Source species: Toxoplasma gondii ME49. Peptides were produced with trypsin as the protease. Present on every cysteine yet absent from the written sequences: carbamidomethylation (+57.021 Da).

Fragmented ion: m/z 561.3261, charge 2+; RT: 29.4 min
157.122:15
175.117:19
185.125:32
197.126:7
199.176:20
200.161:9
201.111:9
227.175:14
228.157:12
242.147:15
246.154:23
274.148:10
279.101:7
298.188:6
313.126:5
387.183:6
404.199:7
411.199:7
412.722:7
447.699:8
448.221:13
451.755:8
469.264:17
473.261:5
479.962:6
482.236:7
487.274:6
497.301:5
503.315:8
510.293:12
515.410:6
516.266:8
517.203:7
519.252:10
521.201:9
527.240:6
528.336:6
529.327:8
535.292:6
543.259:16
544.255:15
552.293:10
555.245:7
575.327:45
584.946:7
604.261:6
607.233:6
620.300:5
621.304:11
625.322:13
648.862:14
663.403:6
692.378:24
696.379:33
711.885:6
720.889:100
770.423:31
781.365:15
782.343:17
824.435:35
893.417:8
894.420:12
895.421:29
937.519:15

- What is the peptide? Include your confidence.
  ALLQADVHVR, very strong, 99%

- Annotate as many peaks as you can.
  y1 at 175.117, b2 at 185.125, y7++ at 412.722, y8++ at 469.264, b5 at 497.301, y6 at 696.379, y7 at 824.435, y8 at 937.519